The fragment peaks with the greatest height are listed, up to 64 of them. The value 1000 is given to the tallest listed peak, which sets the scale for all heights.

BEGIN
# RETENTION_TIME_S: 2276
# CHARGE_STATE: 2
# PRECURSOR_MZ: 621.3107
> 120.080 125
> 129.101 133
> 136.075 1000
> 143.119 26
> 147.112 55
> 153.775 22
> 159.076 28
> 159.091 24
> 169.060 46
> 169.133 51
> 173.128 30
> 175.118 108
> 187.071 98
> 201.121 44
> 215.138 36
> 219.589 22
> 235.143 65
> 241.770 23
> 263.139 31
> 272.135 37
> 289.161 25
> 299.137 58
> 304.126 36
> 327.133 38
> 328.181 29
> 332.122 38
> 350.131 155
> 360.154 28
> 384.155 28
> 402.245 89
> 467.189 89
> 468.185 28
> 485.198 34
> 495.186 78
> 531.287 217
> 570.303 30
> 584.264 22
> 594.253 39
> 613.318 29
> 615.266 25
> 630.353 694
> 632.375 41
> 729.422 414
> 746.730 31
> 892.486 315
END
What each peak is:
136.075,immonium Y
159.076,a_2
169.060,b_2-H2O
175.118,y_1
187.071,b_2
235.143,int YV-CO
263.139,int YV
272.135,y_2-NH3
289.161,y_2
299.137,int YY-CO
327.133,int YY
332.122,b_3-H2O
350.131,b_3
384.155,int GYY
402.245,y_3
495.186,b_4-H2O
531.287,y_4
594.253,b_5-H2O
630.353,y_5
729.422,y_6
892.486,y_7
Best hit: EGYYVVELNR [0.99]
Theoretical neutral mass: 1240.6088 Da
Mass error: -1.6 ppm
Share of listed intensity explained: 78%
Bond coverage: 8 of 9
Species: Caenorhabditis elegans
Observed mass: 1240.607 Da
Order taken from the database: E1-G2

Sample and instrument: Organism of origin: Caenorhabditis elegans. Experimental condition: material: embryos; treatment: heat stress (26 °C); extract: GFP-Trap immunoprecipitation. The protein sample was treated with trypsin for digestion. Tandem mass spectra were obtained on Orbitrap Exploris 480 by means of HCD fragmentation.